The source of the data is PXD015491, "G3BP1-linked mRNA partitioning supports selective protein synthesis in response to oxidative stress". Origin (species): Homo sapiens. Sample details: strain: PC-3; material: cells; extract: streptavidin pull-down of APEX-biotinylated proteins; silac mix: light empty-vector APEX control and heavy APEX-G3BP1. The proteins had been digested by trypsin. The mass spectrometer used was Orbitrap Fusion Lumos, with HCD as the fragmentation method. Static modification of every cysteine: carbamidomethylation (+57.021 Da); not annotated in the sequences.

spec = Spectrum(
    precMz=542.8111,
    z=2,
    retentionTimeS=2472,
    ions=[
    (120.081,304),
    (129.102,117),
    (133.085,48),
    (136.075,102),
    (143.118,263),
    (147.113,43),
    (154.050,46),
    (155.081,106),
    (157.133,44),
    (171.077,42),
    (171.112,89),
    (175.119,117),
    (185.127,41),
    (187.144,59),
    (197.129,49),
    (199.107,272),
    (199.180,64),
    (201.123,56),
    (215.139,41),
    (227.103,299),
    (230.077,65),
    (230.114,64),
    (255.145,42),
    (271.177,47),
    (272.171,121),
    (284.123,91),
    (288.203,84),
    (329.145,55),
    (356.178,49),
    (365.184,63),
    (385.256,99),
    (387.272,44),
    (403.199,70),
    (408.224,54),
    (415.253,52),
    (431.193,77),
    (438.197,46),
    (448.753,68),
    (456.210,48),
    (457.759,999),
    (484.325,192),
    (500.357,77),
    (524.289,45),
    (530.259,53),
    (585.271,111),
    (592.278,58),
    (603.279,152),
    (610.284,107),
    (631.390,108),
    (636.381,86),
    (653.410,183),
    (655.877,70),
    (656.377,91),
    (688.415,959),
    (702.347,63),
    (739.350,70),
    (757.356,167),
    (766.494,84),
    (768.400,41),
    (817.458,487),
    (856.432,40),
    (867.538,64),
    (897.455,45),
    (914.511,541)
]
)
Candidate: AVPEGFVIPR
Estimated confidence: secure, 99%
Runners-up: n/a
Mods: none
Calculated monoisotopic mass: 1083.6077 Da
Bond coverage: 8 of 9
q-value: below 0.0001
Protein match: Nicotinamide phosphoribosyltransferase (NAMPT, P43490)
Measured neutral mass: 1083.608 Da
Residues whose order the peaks leave open: A1-V2
Interpreted peaks:
m/z 175.119: y1 +R
m/z 272.171: y2 +P
m/z 385.256: y3 +I
m/z 484.325: y4 +V
m/z 631.390: y5 +F
m/z 688.415: y6 +G
m/z 817.458: y7 +E
m/z 914.511: y8 +P
m/z 457.759: y8^2
m/z 171.112: b2 +AV
m/z 255.145: y2-17
m/z 448.753: y8-18^2
m/z 143.118: a2
m/z 197.129: int VP
m/z 199.107: int PE-28
m/z 227.103: int PE
m/z 284.123: int PEG
m/z 431.193: int PEGF
m/z 530.259: int PEGFV
m/z 120.081: imm F